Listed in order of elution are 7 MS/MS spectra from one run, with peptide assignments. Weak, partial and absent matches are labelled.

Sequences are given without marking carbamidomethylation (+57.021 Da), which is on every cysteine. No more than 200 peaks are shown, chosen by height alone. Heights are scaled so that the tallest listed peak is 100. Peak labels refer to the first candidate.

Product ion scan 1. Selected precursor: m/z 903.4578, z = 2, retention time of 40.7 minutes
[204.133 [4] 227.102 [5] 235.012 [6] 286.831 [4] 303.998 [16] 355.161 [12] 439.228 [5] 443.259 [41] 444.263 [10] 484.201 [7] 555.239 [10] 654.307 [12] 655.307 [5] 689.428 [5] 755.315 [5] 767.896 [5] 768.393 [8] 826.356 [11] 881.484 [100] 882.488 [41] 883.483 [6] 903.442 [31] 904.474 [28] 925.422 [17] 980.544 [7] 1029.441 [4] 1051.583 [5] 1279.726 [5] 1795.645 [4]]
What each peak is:
204.133	y2
443.259	y5
881.484	y11
980.544	y12
1051.583	y13
767.896	y17^2
755.315	b7
826.356	b8
925.422	b9
227.102	int PE
355.161	int PEQ
439.228	int PGGAGV
484.201	int PEQE
555.239	int PEQEA
654.307	int PEQEAV
444.263	y5 M+1
655.307	int PEQEAV M+1
768.393	y17^2 M+1
882.488	y11 M+1
883.483	y11 M+2
Suggested sequence: AEAPEQEAVPGGAGVPAAGK (confidence 90%)
PTMs: none | Error: +3.0 ppm | Bond coverage: 6 of 19 | From protein: Microtubule associated protein 6 (MAP6, E1B919) | Neutral mass: 1804.901 Da | Stretches of unproven order: A1-A3, P4-E7, P10-V15, P16-A18, G19-K20

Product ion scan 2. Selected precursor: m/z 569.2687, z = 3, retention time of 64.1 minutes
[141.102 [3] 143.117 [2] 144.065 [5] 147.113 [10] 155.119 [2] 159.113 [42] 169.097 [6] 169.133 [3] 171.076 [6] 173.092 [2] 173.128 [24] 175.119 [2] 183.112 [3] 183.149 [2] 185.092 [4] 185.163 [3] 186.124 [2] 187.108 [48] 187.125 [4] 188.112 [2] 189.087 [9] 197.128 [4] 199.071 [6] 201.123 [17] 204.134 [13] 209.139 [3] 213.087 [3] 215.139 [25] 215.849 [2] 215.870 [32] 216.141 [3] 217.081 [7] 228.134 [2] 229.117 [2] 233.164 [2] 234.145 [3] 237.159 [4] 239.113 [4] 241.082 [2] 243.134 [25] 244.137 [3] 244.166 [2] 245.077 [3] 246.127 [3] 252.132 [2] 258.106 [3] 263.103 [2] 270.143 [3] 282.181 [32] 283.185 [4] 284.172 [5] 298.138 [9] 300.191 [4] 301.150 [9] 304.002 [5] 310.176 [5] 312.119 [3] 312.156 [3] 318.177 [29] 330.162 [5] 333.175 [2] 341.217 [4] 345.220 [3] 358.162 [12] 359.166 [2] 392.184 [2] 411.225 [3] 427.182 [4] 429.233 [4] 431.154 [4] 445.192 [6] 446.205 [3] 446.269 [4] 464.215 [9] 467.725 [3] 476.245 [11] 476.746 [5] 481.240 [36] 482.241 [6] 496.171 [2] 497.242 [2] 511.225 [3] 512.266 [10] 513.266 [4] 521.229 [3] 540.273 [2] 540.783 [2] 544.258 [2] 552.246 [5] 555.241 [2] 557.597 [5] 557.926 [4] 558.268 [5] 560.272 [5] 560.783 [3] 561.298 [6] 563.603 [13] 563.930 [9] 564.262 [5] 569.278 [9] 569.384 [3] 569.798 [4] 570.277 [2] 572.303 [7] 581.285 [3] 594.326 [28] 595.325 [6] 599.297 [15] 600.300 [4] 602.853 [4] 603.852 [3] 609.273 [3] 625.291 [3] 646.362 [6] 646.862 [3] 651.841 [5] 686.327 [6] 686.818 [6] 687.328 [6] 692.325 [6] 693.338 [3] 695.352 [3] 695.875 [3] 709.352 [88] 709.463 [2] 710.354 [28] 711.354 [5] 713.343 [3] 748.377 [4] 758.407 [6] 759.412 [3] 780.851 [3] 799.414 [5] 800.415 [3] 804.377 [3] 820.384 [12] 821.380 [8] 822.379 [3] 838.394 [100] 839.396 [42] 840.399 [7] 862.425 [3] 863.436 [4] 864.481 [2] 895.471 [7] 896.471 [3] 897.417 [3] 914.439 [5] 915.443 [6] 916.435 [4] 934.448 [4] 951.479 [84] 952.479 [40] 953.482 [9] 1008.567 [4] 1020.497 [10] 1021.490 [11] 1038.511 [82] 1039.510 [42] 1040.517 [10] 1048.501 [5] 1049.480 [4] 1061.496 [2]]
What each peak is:
147.113	y1
284.172	y2
512.266	y4
599.297	y5
799.414	y7
914.439	y8
217.081	b2
581.285	y5-H2O
897.417	y8-NH3
558.268	y10-NH3^2
686.327	y12-H2O^2
686.818	y12-NH3^2
199.071	b2-H2O
298.138	b3-H2O
427.182	b4-NH3
555.241	b5-H2O
189.087	a2
513.266	y4 M+1
600.300	y5 M+1
800.415	y7 M+1
915.443	y8 M+1
Suggested sequence: ESVQEAFDTVSPMHK at M+1 (confidence 80%) / none of these (confidence 20%)
Neutral mass: 1704.784 Da (M+1 peak)

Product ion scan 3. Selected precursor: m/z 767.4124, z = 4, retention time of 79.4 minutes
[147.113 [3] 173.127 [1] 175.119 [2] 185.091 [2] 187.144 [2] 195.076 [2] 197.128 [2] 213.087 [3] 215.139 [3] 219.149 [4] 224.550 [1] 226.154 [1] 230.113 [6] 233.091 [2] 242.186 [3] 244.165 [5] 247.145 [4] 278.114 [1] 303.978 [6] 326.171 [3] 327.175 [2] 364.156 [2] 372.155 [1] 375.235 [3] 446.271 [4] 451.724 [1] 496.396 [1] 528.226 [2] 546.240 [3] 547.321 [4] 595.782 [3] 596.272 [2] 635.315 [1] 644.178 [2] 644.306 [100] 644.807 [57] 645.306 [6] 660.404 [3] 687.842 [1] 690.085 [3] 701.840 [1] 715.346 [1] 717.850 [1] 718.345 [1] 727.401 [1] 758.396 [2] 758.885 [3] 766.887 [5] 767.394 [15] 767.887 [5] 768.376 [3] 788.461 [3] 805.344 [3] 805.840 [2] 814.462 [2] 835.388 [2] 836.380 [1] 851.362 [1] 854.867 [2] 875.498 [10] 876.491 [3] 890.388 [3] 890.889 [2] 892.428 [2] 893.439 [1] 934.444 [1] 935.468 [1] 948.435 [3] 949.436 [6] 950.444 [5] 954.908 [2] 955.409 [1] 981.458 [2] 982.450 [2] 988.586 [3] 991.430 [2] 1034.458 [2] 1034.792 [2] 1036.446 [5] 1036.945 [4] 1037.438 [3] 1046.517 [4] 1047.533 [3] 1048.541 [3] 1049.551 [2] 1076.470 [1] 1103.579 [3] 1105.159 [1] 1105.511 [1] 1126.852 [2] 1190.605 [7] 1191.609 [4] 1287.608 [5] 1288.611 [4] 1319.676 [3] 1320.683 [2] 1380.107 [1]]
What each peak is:
175.119	y1
375.235	y3
446.271	y4
547.321	y5
660.404	y6
788.461	y7
875.498	y8
988.586	y9
1319.676	y12
758.396	y14-H2O^2
758.885	y14-NH3^2
1320.683	y12 M+1
Suggested sequence: TSQLNVGTSTDVSLKITESDLSQLTASIR at M+2 (confidence 75%) / TSQLN[Deamidated]VGTSTDVSLKITESDLSQLTASIR at M+1 (confidence 10%) / none of these (confidence 15%)
From protein: Filamin C (FLNC, A0A3Q1M304) | Neutral mass: 3065.620 Da (M+2 peak)

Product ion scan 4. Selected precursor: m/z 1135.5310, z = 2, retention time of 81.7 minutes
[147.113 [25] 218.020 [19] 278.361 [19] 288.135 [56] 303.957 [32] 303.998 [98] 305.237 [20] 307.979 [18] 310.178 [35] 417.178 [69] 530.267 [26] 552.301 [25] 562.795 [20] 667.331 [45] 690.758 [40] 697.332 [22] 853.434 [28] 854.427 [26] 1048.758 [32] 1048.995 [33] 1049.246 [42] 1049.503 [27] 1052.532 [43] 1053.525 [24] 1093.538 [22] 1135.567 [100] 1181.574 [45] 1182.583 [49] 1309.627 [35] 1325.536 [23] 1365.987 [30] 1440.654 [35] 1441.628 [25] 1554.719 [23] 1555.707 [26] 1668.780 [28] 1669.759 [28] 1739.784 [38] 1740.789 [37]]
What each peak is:
147.113	y1
310.178	y2
552.301	y4
667.331	y5
853.434	y7
1052.532	y9
1181.574	y10
1309.627	y11
1440.654	y12
1554.719	y13
1668.780	y14
1739.784	y15
288.135	b2
417.178	b3
530.267	b4
697.332	b6-H2O
1182.583	y10 M+1
1740.789	y15 M+1
Suggested sequence: TWELANNMQEAQSVDEIYK at M+1 (confidence 99%)
PTMs: none | Bond coverage: 14 of 18 | From protein: COP9 signalosome complex subunit 5 (COPS5, A0AAA9T0R6) | Neutral mass: 2269.047 Da (M+1 peak) | Stretches of unproven order: T1-W2, A11-Q12, S13-V14, E16-I17

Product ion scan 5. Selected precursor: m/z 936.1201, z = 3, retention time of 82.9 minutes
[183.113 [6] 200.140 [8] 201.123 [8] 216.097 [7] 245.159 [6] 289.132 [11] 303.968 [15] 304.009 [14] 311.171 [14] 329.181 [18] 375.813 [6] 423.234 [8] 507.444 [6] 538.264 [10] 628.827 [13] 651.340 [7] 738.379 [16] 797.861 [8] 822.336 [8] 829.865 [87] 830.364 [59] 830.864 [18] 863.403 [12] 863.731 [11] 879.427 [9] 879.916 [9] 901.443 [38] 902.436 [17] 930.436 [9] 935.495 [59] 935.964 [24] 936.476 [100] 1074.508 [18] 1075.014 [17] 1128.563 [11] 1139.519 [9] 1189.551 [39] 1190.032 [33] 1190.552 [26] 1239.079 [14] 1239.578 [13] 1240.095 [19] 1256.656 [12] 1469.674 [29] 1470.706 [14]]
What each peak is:
423.234	y3
538.264	y4
651.340	y5
738.379	y6
901.443	y7
1128.563	y9
1469.674	y12
1074.508	y17^2
1189.551	y19^2
1239.079	y20^2
201.123	b2
329.181	b3
183.113	b2-H2O
311.171	b3-H2O
216.097	int SQ
289.132	int CK
1075.014	y17^2 M+1
1239.578	y20^2 M+1
Suggested sequence: LSQVTENYLCKPEDNIYSIDFTR at M+1 (confidence 99%)
PTMs: only the fixed ones | Bond coverage: 11 of 22 | From protein: Unc-119 lipid binding chaperone B (UNC119B, A0ABI0NQL8) | Neutral mass: 2805.338 Da (M+1 peak) | Stretches of unproven order: L1-S2, T5-E6, N7-K11, P12-D14, N15-I16, F21-R23

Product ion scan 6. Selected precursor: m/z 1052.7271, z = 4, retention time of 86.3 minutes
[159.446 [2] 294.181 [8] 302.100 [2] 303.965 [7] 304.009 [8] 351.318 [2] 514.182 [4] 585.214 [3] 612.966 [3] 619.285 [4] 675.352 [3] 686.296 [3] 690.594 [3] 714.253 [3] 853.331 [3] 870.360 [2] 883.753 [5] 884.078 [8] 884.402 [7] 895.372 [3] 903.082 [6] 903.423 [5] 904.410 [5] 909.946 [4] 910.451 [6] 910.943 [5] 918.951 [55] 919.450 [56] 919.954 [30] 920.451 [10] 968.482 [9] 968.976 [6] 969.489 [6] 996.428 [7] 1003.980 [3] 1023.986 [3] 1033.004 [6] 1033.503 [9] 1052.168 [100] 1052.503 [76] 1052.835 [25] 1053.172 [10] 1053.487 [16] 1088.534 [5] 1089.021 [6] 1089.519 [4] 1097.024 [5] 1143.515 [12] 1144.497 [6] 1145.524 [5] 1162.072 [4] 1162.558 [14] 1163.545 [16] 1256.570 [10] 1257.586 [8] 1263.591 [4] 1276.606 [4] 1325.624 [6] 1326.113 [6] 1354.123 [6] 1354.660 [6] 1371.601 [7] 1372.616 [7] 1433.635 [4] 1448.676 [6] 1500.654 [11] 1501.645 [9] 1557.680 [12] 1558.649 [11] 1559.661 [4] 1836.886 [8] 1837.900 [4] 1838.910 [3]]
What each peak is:
294.181	y2
1162.558	y10
1263.591	y11
1836.886	y16
918.951	y16^2
612.966	y16^3
968.482	y17^2
1033.004	y18^2
1097.024	y19^2
1276.606	y22^2
883.753	y23^3
895.372	b7
996.428	b8
1143.515	b9
1256.570	b10
1371.601	b11
686.296	b11^2
1500.654	b12
1557.680	b13
1145.524	y10-NH3
909.946	y16-H2O^2
910.451	y16-NH3^2
1023.986	y18-H2O^2
1088.534	y19-NH3^2
302.100	int DEG
585.214	int PDDEQ
714.253	int PDDEQE
919.450	y16^2 M+1
919.954	y16^2 M+2
920.451	y16^2 M+3
968.976	y17^2 M+1
1033.503	y18^2 M+1
1372.616	b11 M+1
1501.645	b12 M+1
1837.900	y16 M+1
1838.910	y16 M+2
Suggested sequence: YTEERESTFLDEGPDDEQEVPPLEHTPQSPWASDFK at M+2 (confidence 90%)
PTMs: none | Bond coverage: 15 of 35 | From protein: Microtubule associated protein 1A (MAP1A, A0A3Q1M9Z4) | Neutral mass: 4206.879 Da (M+2 peak) | Stretches of unproven order: Y1-S7, D15-E17, P21-H25, P27-D34, F35-K36

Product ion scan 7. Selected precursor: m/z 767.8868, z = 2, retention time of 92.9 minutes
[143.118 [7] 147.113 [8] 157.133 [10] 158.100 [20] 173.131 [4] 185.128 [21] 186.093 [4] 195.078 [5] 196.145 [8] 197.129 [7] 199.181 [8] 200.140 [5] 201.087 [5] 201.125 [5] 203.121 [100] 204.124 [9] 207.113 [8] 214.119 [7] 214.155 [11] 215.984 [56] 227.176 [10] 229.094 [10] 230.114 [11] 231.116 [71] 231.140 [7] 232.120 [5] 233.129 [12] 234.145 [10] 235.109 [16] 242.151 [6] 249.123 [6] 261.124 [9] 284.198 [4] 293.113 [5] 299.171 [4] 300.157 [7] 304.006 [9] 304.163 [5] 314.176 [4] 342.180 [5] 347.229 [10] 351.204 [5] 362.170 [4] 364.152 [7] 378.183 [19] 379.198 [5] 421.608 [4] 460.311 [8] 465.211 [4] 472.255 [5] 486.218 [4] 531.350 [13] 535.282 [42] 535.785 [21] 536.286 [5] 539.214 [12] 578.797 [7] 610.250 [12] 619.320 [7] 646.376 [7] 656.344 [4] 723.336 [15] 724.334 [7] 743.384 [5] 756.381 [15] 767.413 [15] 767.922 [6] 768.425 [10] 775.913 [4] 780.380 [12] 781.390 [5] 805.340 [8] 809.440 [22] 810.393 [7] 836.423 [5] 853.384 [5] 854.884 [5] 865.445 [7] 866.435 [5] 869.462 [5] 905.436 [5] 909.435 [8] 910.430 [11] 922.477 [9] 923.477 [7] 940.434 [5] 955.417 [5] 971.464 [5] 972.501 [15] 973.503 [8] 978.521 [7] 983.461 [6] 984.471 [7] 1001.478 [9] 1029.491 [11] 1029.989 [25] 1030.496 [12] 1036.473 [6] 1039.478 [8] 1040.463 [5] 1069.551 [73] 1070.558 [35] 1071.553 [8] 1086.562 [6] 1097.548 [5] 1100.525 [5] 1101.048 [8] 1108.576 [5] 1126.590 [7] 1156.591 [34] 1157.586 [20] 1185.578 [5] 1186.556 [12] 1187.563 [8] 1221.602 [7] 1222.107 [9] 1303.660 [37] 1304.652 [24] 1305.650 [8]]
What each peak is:
147.113	y1
234.145	y2
347.229	y3
460.311	y4
531.350	y5
646.376	y6
809.440	y7
972.501	y8
1069.551	y9
535.282	y9^2
1156.591	y10
578.797	y10^2
1303.660	y11
231.116	b2
378.183	b3
465.211	b4
203.121	a2
157.133	int AI-CO
185.128	int AI
199.181	int IL-CO
201.125	int LS
207.113	int FS-CO
227.176	int IL
233.129	int PY-CO
235.109	int FS
261.124	int PY
300.157	int DAI
539.214	int PYYD
610.250	int PYYDA
723.336	int PYYDAI
204.124	a2 M+1
232.120	b2 M+1
535.785	y9^2 M+1
536.286	y9^2 M+2
724.334	int PYYDAI M+1
973.503	y8 M+1
1070.558	y9 M+1
1071.553	y9 M+2
1157.586	y10 M+1
1304.652	y11 M+1
1305.650	y11 M+2
Suggested sequence: MVFSPYYDAILSK at M+1 (confidence 99%)
PTMs: none | Bond coverage: 11 of 12 | From protein: T-complex 11 like 1 (TCP11L1, A0A3Q1LT06) | Neutral mass: 1533.759 Da (M+1 peak) | Stretches of unproven order: M1-V2

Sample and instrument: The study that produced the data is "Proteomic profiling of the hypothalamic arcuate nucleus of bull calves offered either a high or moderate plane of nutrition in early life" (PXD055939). The analysed material came from Bos taurus. Conditions of this sample: material: hypothalamic arcuate nucleus. The digest was prepared with trypsin. The instrument was Q Exactive HF, and the fragmentation method was HCD.